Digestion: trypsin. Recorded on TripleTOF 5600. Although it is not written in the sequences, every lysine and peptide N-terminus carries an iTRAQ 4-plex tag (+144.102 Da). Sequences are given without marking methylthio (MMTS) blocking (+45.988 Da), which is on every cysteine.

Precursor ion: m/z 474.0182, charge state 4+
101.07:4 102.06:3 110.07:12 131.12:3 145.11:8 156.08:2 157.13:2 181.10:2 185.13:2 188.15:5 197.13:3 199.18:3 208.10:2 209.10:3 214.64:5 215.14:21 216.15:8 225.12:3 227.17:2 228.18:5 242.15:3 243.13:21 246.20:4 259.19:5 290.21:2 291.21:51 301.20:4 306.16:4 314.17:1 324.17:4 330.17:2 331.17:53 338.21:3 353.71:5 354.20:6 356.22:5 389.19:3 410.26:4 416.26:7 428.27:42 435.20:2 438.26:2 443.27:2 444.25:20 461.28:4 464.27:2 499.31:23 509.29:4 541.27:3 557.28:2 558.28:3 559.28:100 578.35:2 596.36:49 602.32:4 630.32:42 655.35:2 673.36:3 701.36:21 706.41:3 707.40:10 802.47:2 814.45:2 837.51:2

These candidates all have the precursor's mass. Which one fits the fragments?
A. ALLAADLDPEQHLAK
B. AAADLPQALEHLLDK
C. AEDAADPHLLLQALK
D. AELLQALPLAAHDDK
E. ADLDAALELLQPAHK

E = ADLDAALELLQPAHK.

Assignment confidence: very high
Ions assigned: y1 = 291.21, y2 = 428.27, y2++ = 214.64, y3 = 499.31, y4 = 596.36, y5+++ = 242.15, y6 = 837.51, b1 = 216.15, b2 = 331.17, b3 = 444.25, b4 = 559.28, b5 = 630.32, b6 = 701.36, b7 = 814.45, y2-H2O = 410.26, y4-H2O = 578.35, y5-NH3 = 707.40, y5-NH3++ = 354.20, b4-H2O = 541.27, a1 = 188.15, a3 = 416.26, a5 = 602.32, a6 = 673.36, AL internal = 185.13, LL-CO internal = 199.18, AH internal = 209.10, LE-CO internal = 215.14, LE-H2O internal = 225.12, LL internal = 227.17, LE internal = 243.13, PAH internal = 306.16, ALE internal = 314.17, LEL-H2O internal = 338.21, LEL internal = 356.22, immonium Q = 101.07, immonium E = 102.06, immonium H = 110.07, cleaved tag = 145.11